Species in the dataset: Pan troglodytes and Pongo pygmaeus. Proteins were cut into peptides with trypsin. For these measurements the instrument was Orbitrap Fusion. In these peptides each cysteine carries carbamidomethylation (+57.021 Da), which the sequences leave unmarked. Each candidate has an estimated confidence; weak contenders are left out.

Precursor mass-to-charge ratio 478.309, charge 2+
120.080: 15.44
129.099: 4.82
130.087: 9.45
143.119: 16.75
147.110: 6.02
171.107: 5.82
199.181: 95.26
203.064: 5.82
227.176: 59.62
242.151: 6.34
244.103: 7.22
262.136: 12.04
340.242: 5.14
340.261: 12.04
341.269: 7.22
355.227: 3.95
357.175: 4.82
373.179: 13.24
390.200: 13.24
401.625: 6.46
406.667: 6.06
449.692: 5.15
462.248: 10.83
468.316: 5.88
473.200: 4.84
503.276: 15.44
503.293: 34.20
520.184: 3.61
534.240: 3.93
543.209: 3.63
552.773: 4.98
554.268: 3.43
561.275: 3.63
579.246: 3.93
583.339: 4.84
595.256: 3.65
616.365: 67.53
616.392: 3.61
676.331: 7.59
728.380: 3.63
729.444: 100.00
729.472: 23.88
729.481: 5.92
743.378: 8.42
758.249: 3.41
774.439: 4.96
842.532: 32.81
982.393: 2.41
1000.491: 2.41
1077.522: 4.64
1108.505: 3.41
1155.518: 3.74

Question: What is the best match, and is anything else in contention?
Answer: LLLLLQDK
How sure: very strong, 99%

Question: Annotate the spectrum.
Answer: y1 (147.110) | y2 (262.136) | y3 (390.200) | y4 (503.276) | y5 (616.365) | y6 (729.444) | y7 (842.532) | b2 (227.176) | b3 (340.261) | y1-NH3 (130.087) | y3-NH3 (373.179) | a2 (199.181) | int. LQ (242.151) | int. LQD (357.175) | int. LLLQ (468.316)

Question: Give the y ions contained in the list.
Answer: y1, y2, y3, y4, y5, y6 and y7.

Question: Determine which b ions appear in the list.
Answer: b2 and b3.

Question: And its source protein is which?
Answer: Outer dense fiber protein 2 (ODF2, A0A6D2W3W4, Pan troglodytes), residues 307 to 314 (not unique: other genes encoding it, 10).